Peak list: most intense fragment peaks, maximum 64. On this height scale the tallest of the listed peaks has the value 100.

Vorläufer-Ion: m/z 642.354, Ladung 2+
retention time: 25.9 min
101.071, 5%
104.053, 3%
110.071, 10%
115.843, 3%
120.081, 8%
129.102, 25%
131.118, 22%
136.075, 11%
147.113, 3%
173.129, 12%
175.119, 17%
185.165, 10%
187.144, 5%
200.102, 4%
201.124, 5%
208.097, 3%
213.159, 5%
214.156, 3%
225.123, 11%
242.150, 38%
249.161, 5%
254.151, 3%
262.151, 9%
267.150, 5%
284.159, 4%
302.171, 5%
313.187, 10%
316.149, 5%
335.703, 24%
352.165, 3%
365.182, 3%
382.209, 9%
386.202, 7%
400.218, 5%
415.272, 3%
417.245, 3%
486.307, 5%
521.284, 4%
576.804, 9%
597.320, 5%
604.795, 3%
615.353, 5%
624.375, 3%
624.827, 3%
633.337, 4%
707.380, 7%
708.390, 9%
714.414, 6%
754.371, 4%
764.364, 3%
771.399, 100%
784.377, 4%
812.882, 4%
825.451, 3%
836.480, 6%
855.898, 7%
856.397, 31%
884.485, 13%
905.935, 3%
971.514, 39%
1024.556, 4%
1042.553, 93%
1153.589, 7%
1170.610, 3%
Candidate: LQASLPQELER
Assignment confidence: 99%
Modified residues: none; Elemental formula: C55H94N16O19; Intensity explained: 57%; Bonds covered: 7 of 10; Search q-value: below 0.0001; Source protein: Uncharacterized protein (Amuc_0919, B2UQL6); Protein positions: 187-197
Annotated peaks:
771.399 y6+
1042.553 y9+
971.514 y8+
242.150 b2+
175.119 y1+
884.485 y7+
173.129 SL-CO internal
225.123 b2-NH3+
313.187 b3+
382.209 b4-H2O+
576.804 y10-H2O++
386.202 y6++
1153.589 y10-NH3+
400.218 b4+
101.071 imm(Q)
201.124 SL internal
754.371 y6-NH3+
200.102 QA internal
417.245 y3+
214.156 a2+
1170.610 y10+

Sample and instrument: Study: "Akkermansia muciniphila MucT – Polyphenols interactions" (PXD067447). Organism of origin: Akkermansia muciniphila ATCC BAA-835. Digested with trypsin. The spectra come from Orbitrap Exploris 480, and fragmentation was by HCD.